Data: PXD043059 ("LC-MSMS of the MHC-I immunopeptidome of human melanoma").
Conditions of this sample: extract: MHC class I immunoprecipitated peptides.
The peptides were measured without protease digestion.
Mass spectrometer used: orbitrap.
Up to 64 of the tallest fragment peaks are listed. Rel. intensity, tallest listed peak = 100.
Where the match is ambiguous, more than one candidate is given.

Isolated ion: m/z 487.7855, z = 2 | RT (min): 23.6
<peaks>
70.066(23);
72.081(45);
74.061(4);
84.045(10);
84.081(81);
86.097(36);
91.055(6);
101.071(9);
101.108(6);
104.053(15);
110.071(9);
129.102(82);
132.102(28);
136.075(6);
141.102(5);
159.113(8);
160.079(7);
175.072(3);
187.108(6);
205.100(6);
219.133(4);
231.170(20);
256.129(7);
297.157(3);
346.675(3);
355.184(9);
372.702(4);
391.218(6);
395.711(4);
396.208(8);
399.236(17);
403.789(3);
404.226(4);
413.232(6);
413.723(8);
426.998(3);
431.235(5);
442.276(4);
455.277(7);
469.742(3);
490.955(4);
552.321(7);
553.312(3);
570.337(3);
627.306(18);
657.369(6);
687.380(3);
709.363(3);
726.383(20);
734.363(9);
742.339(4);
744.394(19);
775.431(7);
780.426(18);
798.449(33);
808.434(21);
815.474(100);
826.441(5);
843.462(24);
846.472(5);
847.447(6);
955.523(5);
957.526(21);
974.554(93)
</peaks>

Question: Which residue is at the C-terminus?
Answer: Leucine or isoleucine, written L/I.

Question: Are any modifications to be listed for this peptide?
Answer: Modifications to report: none.

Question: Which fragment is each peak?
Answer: 72.081 (Imm-V), 84.045 (Imm-Q-NH3), 84.081 (Imm-K-NH3), 86.097 (Imm-L/I), 101.071 (Imm-Q), 101.108 (a1), 132.102 (y1), 231.170 (y2), 297.157 (b3-NH3), 372.702 (b7²⁺), 413.232 (b8-H2O²⁺), 413.723 (b8-NH3²⁺), 442.276 (b4), 552.321 (b5-H2O), 553.312 (b5-NH3), 570.337 (b5), 657.369 (b6), 726.383 (b7-H2O), 744.394 (b7), 775.431 (y7), 815.474 (a8), 826.441 (b8-NH3), 843.462 (b8), 846.472 (y8)

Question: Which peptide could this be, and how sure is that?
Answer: KANKQSSVL
Chance of being right: 0.99
Could also be: none

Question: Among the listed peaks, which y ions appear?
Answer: y1, y2, y7 and y8.

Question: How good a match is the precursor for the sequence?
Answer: Theoretical m/z = 487.7851, thus error = +0.8 ppm.